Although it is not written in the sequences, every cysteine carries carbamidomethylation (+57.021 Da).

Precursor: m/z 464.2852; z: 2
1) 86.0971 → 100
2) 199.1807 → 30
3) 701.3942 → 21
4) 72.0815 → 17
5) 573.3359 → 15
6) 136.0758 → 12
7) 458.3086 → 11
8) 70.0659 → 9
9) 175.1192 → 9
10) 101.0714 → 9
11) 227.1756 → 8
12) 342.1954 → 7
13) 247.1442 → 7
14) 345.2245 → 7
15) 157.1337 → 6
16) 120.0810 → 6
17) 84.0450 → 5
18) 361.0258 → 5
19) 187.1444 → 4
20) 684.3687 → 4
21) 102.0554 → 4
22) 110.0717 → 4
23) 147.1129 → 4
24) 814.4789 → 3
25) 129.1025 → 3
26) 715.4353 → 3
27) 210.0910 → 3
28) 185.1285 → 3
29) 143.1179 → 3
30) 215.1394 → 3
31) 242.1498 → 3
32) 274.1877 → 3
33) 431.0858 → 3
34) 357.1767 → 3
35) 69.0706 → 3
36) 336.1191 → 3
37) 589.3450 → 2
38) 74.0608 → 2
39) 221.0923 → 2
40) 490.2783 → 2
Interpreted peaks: 72.0815 = immonium V, 84.0450 = immonium Q-NH3, 86.0971 = immonium L/I, 101.0714 = immonium Q, 157.1337 = internal-LA-CO, 175.1192 = y1, 185.1285 = internal-LA, 199.1807 = a2, 227.1756 = b2, 242.1498 = internal-LQ, 274.1877 = y2, 342.1954 = y6-H2O++, 345.2245 = y3, 357.1767 = internal-LQD, 458.3086 = y4, 573.3359 = y5, 684.3687 = y6-NH3, 701.3942 = y6, 814.4789 = y7
Match: ILQDLAVR
Confidence: 0.99
Molecular formula: C41H74N12O12
Calculated monoisotopic mass: 926.5549 Da
Error: +1.0 ppm
Measured neutral mass: 926.556 Da
Order not fixed by the main ion series: none

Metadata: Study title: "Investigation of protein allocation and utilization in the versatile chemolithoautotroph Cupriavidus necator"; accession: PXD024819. This one is from Cupriavidus necator H16. The sample: strain: H16 (DSM 428); genome: GCA_000009285.2; material: whole cells; setting: chemostat steady state; medium: minimal medium, ammonium limitation (fructose carbon source); dilution rate: 0.25 per hour. Proteins were subjected to digestion with trypsin. Run on Q Exactive HF, fragmented with HCD.